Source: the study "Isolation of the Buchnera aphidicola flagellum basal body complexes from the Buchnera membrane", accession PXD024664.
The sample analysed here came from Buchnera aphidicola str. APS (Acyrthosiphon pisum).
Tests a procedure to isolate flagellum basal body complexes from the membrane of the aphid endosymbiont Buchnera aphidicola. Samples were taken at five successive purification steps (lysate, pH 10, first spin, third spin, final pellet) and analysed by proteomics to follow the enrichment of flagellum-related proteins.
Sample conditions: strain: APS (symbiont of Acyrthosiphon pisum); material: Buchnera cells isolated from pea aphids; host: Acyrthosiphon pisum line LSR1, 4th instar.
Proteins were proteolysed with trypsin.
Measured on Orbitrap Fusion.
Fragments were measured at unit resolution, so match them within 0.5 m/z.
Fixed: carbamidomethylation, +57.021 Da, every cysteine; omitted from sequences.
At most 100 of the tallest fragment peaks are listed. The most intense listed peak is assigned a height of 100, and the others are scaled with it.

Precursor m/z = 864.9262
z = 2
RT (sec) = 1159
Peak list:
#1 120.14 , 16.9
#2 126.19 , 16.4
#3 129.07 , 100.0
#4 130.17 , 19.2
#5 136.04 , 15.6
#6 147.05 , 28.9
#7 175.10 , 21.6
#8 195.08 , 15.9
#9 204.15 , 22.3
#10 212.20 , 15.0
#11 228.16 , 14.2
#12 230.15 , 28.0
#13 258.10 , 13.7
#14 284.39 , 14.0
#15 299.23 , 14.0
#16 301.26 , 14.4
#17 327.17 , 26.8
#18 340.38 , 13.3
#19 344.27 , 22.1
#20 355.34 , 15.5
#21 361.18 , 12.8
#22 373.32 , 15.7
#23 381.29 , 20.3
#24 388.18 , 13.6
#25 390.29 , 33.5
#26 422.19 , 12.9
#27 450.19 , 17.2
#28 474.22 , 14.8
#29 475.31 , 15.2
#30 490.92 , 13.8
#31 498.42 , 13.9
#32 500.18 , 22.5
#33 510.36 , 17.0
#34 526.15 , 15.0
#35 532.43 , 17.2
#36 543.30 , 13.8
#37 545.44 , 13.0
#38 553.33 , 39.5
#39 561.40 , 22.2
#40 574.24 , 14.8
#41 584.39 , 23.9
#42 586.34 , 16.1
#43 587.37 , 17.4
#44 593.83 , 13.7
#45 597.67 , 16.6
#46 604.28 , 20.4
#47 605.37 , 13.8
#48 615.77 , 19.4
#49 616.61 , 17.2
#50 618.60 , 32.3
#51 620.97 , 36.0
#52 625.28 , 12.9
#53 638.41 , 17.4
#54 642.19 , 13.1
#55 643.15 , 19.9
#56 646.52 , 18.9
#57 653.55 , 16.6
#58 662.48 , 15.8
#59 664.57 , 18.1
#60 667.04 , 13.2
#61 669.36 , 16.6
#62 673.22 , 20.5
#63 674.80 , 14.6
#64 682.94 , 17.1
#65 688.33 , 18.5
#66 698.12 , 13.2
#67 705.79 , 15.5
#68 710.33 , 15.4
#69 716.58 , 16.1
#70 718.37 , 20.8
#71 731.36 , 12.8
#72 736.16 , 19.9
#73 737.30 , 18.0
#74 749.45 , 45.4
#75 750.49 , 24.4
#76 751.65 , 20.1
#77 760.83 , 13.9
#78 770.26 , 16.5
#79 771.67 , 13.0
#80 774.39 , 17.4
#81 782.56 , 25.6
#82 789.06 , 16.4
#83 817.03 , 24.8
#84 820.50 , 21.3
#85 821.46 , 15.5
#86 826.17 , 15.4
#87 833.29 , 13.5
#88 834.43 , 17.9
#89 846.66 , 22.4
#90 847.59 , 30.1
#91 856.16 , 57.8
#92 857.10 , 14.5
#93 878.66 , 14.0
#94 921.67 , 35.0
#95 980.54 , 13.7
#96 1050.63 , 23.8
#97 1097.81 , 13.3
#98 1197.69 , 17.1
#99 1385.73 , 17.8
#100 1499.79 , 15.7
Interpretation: TKNTSFETAPVYNEK
Certainty: firm, 99%
Alternative assignments: nothing close
PTMs: none | Formula: C76H117N19O27 | Precursor error: +0.7 ppm | Backbone bonds with an ion: 10 of 14 | Protein: Ketol-acid reductoisomerase (NADP(+)) (ilvC, P57655) | Observed mass: 1727.838 Da | Order not fixed by the main ion series: T1-K2, T4-S5, P10-V11, N13-E14
Fragment assignments:
immonium F 120.14
y1-H2O 129.07
immonium Y 136.04
y1 147.05
b2-H2O 212.20
b2 230.15
b3-NH3 327.17
b3 344.27
y3 390.29
b5 532.43
y4 553.33
y6 749.45
y6 isotope 750.49
y7 820.50
precursor-H2O++ 856.16
y8 921.67
b9 980.54
y9 1050.63
y10 1197.69
y12 1385.73
y13 1499.79